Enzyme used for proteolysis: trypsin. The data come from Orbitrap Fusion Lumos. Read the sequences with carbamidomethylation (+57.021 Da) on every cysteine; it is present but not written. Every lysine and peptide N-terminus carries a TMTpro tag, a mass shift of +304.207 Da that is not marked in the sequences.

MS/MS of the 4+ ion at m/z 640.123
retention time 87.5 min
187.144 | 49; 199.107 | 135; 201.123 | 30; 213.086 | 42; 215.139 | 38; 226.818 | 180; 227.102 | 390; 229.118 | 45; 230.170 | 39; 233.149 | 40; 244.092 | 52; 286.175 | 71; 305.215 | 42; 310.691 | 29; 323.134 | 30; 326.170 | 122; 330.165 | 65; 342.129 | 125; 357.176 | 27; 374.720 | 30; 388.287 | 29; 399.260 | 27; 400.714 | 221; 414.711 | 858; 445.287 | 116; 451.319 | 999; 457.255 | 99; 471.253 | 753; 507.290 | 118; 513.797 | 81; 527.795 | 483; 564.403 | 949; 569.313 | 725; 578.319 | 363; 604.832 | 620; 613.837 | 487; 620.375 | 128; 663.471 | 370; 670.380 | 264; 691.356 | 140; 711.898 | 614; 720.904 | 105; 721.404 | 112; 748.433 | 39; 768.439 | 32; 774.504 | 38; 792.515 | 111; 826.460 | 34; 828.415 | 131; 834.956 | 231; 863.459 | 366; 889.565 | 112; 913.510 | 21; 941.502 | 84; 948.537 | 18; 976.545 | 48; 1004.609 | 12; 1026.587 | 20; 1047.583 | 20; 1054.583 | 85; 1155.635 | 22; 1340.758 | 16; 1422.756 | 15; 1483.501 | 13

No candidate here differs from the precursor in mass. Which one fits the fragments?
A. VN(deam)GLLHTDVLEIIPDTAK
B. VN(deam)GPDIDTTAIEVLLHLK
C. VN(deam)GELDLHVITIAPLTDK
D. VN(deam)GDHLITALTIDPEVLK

D (VN(deam)GDHLITALTIDPEVLK). Matched b and y ions stand at 3 for A, 2 for B, 1 for C and 19 for D.

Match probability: 95%
Fragment annotation: 451.319: y1 +K | 564.403: y2 +L | 663.471: y3 +V | 792.515: y4 +E | 889.565: y5 +P | 445.287: y5++ | 691.356: b4 | 828.415: b5 +H | 414.711: b5++ | 941.502: b6 +L | 471.253: b6++ | 1054.583: b7 +I | 527.795: b7++ | 1155.635: b8 +T | 578.319: b8++ | 613.837: b9++ +A | 670.380: b10++ +L | 720.904: b11++ +T | 834.956: b13++ +ID | 774.504: y4-H2O | 569.313: b8-H2O++ | 604.832: b9-H2O++ | 711.898: b11-H2O++ | 768.439: b12-H2O++ | 913.510: a6 | 1026.587: a7 | 187.144: int IT-CO | 199.107: int PE-CO | 201.123: int ID-CO | 213.086: int DP | 215.139: int IT | 227.102: int PE | 229.118: int ID | 286.175: int ITA | 326.170: int IDP | 330.165: int TID | 342.129: int DPE | 399.260: int LITA | 305.215: whole tag | 721.404: b11++ iso1